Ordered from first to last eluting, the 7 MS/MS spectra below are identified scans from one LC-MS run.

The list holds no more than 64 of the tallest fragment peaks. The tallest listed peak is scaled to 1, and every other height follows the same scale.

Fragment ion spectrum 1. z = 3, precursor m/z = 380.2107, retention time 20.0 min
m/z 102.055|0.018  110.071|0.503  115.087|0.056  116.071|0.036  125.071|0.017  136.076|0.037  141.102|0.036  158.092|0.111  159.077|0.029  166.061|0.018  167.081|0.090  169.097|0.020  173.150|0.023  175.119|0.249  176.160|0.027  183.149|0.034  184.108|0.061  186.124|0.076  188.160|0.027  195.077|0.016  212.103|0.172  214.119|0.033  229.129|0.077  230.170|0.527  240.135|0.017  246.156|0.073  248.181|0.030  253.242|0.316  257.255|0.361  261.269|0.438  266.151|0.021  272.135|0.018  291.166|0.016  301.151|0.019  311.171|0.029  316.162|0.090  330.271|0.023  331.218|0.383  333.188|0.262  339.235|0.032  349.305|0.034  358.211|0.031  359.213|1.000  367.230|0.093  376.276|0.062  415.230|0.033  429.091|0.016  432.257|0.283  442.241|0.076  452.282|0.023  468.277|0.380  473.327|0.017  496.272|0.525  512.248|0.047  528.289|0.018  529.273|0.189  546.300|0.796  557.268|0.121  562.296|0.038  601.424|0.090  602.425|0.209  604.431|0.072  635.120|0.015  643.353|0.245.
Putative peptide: [+229.1629]-EHPNVSAR
Probability: 99%
Other contenders: -
Error: +0.8 ppm
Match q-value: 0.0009
Precursor neutral mass: 1137.610 Da
Ions assigned: immonium E = 102.055, immonium H = 110.071, y1-NH3 = 158.092, int(SA) = 159.077, y1 = 175.119, int(PN-CO) = 184.108, int(NV-CO) = 186.124, int(PN) = 212.103, int(NV) = 214.119, y2-NH3 = 229.129, whole tag = 230.170, y2 = 246.156, int(NVS) = 301.151, int(PNV) = 311.171, y3-NH3 = 316.162, a1 = 331.218, y3 = 333.188, b1 = 359.213, y4-NH3 = 415.230, y4 = 432.257, a2 = 468.277, b2 = 496.272, y5-H2O = 528.289, y5-NH3 = 529.273, y5 = 546.300, y6 = 643.353

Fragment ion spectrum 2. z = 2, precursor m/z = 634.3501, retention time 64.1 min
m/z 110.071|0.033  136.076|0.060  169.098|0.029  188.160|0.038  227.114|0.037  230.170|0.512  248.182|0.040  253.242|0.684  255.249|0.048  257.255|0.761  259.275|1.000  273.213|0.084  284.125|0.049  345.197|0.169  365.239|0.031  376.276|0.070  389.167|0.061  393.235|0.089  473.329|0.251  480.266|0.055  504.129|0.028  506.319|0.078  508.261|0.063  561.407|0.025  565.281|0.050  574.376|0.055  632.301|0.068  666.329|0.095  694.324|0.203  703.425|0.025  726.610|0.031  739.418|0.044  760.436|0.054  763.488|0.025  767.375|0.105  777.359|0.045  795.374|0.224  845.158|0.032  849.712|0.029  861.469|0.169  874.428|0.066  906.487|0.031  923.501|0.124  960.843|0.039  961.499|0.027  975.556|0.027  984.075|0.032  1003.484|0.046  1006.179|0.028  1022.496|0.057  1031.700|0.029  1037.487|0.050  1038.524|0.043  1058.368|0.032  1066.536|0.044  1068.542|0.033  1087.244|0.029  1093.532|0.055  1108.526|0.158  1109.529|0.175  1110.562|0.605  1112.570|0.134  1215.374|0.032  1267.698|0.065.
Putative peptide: [+229.1629]-DYGETPK[+229.1629]
Probability: 99%
Other contenders: -
Error: -0.4 ppm
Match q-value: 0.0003
Protein: Enkurin (Enkurin, N0E3X2)
Precursor neutral mass: 1266.686 Da
Ions assigned: immonium Y = 136.076, whole tag = 230.170, b1 = 345.197, y1 = 376.276, y2 = 473.329, a2 = 480.266, b2 = 508.261, b3 = 565.281, y3 = 574.376, a4 = 666.329, b4 = 694.324, y4 = 703.425, y5 = 760.436, a5 = 767.375, b5-H2O = 777.359, b5 = 795.374, y6 = 923.501, precursor = 1267.698

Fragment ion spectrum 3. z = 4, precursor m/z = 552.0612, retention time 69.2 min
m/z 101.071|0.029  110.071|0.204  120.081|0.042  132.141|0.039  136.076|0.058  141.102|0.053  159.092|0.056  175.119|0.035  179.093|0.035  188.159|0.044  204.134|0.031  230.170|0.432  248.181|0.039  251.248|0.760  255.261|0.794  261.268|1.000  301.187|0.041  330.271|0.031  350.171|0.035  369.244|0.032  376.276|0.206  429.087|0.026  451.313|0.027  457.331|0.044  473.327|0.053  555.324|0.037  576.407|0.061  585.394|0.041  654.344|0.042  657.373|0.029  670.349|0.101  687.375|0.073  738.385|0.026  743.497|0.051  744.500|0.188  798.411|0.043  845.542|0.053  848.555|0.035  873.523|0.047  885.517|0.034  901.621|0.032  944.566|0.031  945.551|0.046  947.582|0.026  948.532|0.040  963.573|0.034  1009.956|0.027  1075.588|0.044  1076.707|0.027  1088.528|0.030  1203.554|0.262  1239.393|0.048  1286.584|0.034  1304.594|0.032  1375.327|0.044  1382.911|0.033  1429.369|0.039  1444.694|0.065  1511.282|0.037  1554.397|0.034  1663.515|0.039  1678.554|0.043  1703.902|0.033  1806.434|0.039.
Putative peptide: [+229.1629]-RWDQSADDTPAK[+229.1629]K[+229.1629]
Probability: 90%
Other contenders: -
Error: -0.1 ppm
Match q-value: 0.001
Protein: Splicing factor 3B subunit 1 (MGAL_10B092349B, A0A8B6BL43)
Precursor neutral mass: 2204.216 Da
Ions assigned: immonium Q = 101.071, immonium W = 159.092, whole tag = 230.170, y1 = 376.276, y4(2+) = 451.313, b2-NH3 = 555.324, b3-NH3 = 670.349, b3 = 687.375, b4-NH3 = 798.411, y4 = 901.621, b7 = 1088.528, b8 = 1203.554, b9-H2O = 1286.584, b9 = 1304.594

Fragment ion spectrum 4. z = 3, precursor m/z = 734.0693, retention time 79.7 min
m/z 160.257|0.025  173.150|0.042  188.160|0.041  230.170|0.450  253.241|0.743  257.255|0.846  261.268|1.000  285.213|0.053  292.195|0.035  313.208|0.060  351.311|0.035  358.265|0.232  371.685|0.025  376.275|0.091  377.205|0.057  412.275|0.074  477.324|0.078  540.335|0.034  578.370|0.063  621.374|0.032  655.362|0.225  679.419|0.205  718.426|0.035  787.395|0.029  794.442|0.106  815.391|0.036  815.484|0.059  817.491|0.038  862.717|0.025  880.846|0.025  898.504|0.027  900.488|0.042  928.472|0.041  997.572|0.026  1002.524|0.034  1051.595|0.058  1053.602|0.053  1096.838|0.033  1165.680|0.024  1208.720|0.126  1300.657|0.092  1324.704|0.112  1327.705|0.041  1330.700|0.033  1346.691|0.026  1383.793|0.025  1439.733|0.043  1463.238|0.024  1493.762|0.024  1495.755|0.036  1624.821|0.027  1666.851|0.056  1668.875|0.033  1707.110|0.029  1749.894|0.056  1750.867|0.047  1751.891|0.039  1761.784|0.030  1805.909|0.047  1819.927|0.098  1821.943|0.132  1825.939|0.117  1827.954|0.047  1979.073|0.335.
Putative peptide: [+229.1629]-M[+15.9949]VQDC[+57.0215]IGK[+229.1629]DTTTK[+229.1629]
Probability: 90%
Other contenders: -
Error: +0.6 ppm
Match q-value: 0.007
Protein: Tubulin polymerization-promoting protein family member 3 (MGAL_10B070910, A0A8B6EIH5)
Precursor neutral mass: 2199.186 Da
Ions assigned: whole tag = 230.170, y1-H2O = 358.265, y1 = 376.275, b1 = 377.205, b2-CH4SO = 412.275, y2 = 477.324, b3-CH4SO = 540.335, y3 = 578.370, b4-CH4SO = 655.362, y4 = 679.419, y5 = 794.442, b5-CH4SO = 815.391, b6-CH4SO = 928.472, y7 = 1208.720

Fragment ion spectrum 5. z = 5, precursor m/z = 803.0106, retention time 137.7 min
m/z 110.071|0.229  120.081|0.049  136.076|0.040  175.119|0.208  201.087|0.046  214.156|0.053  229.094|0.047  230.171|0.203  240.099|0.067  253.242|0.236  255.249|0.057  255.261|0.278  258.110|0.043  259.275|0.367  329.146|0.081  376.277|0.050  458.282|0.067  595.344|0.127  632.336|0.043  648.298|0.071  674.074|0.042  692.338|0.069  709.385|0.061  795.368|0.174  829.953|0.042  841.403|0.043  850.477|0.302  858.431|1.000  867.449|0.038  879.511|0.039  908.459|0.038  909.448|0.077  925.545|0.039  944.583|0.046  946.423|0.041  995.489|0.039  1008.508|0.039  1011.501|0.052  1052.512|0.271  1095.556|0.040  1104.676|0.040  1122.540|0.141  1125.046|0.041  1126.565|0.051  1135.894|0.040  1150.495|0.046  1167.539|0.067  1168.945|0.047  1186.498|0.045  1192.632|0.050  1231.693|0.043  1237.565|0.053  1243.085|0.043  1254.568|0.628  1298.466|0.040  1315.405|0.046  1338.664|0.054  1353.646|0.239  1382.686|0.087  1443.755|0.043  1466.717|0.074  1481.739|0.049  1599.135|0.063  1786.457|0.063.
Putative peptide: [+229.1629]-DLHNHEDK[+229.1629]VTEVNNLAEQLVSDGHPEENTIR
Probability: 90%
Other contenders: -
Error: +0.8 ppm
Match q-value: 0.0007
Protein: Spectrin alpha (MGAL_10B045158, A0A8B6D810)
Precursor neutral mass: 4010.017 Da
Ions assigned: immonium H = 110.071, y1 = 175.119, int(AE) = 201.087, int(NN) = 229.094, whole tag = 230.171, int(EQ-H2O) = 240.099, int(EQ) = 258.110, int(AEQ) = 329.146, b2 = 458.282, b3 = 595.344, y5 = 632.336, b4 = 709.385, y7-NH3 = 841.403, y7 = 858.431, y8 = 995.489, y18(2+) = 1011.501, y9 = 1052.512, y10 = 1167.539, y11 = 1254.568, y12 = 1353.646, y13 = 1466.717

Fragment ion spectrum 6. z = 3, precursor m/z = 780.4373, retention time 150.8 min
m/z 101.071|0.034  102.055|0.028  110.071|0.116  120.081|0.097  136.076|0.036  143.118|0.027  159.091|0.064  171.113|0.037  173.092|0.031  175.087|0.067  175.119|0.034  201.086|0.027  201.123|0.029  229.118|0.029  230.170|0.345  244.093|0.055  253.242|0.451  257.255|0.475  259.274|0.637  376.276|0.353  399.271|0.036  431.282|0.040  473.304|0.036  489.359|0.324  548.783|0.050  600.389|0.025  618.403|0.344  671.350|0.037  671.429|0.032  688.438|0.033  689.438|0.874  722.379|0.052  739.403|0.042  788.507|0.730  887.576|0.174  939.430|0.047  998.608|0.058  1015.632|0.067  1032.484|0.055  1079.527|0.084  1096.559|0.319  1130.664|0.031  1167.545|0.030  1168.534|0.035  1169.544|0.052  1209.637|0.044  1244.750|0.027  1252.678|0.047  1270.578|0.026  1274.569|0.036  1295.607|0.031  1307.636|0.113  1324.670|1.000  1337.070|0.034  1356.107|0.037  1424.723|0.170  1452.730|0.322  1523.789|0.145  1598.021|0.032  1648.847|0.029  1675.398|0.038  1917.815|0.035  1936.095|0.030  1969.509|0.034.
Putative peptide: [+229.1629]-SRHELEDLDQVVAELK[+229.1629]
Probability: 99%
Other contenders: -
Error: +0.1 ppm
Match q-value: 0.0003
Precursor neutral mass: 2338.290 Da
Ions assigned: immonium Q = 101.071, immonium E = 102.055, immonium H = 110.071, int(VA-CO) = 143.118, int(VA) = 171.113, int(AE-CO) = 173.092, int(AE) = 201.086, int(DL-CO) = 201.123, int(DL) = 229.118, whole tag = 230.170, int(DQ) = 244.093, y1 = 376.276, b2 = 473.304, y2 = 489.359, b7(2+) = 548.783, y3-H2O = 600.389, y3 = 618.403, y4-H2O = 671.429, y4 = 689.438, b4-NH3 = 722.379, b4 = 739.403, y5 = 788.507, y6 = 887.576, y7-NH3 = 998.608, y7 = 1015.632, b7-NH3 = 1079.527, b7 = 1096.559, y8 = 1130.664, b8 = 1209.637, b9-NH3 = 1307.636, b9 = 1324.670, b10 = 1452.730

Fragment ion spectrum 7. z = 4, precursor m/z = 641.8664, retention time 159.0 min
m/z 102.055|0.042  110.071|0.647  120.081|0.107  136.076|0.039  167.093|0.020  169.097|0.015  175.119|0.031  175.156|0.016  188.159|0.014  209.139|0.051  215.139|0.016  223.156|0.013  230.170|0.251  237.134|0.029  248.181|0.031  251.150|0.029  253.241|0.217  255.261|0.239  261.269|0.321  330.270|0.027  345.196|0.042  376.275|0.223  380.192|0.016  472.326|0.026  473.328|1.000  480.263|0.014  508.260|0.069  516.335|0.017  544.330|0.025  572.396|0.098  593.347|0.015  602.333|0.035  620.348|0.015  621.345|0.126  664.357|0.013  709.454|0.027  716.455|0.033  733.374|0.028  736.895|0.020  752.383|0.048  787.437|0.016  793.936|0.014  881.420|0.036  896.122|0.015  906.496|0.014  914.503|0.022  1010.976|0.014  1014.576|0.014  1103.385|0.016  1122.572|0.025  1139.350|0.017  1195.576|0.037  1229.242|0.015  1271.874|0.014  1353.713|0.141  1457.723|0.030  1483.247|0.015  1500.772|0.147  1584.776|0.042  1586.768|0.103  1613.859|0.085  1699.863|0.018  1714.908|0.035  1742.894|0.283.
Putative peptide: [+229.1629]-DYLMEK[+229.1629]DFIEIHVPK[+229.1629]
Probability: 99%
Other contenders: -
Error: +1.4 ppm
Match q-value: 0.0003
Precursor neutral mass: 2563.436 Da
Ions assigned: immonium E = 102.055, immonium H = 110.071, immonium F = 120.081, immonium Y = 136.076, int(HV-CO) = 209.139, int(IH-CO) = 223.156, whole tag = 230.170, int(HV) = 237.134, int(IH) = 251.150, b1 = 345.196, y1 = 376.275, int(EIH) = 380.192, y2 = 473.328, a2 = 480.263, b2 = 508.260, y3 = 572.396, a3 = 593.347, int(EK[+229.1629]D) = 602.333, b3 = 621.345, y4 = 709.454, int(MEK[+229.1629]D) = 733.374, b4 = 752.383, b5 = 881.420, b7 = 1353.713, b8 = 1500.772, b9 = 1613.859, a10 = 1714.908, b10 = 1742.894

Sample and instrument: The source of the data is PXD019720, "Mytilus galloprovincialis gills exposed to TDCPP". Taxon: Mytilus galloprovincialis. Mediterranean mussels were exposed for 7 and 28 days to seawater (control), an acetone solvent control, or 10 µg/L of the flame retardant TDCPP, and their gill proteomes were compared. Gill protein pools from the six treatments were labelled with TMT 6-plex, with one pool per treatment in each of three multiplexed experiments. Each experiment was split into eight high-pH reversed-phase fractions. The sample: run type: fraction series; material: gills; mixed conditions: control, solvent control (acetone) and TDCPP 10 µg/L at 7 and 28 days; extract: high pH reversed-phase peptide fraction; fraction: fraction 5. The proteins underwent trypsin digestion. Measured on LTQ Orbitrap Elite.